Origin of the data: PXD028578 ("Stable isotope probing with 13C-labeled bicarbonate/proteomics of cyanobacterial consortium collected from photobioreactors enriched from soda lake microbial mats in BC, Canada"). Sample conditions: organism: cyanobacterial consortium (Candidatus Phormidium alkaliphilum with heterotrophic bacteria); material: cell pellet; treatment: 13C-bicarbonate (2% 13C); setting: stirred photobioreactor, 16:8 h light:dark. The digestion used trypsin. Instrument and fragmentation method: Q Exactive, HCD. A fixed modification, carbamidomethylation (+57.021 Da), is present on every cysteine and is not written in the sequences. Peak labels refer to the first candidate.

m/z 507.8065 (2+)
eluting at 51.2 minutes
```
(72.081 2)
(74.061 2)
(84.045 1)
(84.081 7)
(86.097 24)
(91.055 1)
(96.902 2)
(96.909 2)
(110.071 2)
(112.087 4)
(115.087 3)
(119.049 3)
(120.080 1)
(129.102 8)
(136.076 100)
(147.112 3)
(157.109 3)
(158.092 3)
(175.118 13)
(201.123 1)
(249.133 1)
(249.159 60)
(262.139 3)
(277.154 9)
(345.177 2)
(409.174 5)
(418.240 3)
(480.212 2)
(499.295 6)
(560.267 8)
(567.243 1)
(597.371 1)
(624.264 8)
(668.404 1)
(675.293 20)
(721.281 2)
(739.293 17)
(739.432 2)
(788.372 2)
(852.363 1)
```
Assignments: 72.081 imm. V, 74.061 imm. T, 84.045 imm. E-18, 86.097 imm. L/I, 112.087 imm. R-17, 157.109 y1-18, 158.092 y1-17, 175.118 y1, 418.240 y4, 499.295 precursor-17^2, 597.371 b5, 668.404 b6
What it could be:
* RLVVEAATR, probability 99%
Calculated monoisotopic mass: 1013.5982 Da | Explained intensity: 19% | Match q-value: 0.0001 | Order not shown by the fragments: R1-E5, A7-T8
Further peaks fit a co-eluting peptide: YLDGSAM(ox)DK/2 at m/z 508.22, with 147.112 y1, 262.139 y2, 277.154 b2, 409.174 y3, 480.212 y4, 567.243 y5, 624.264 y6, 739.293 y7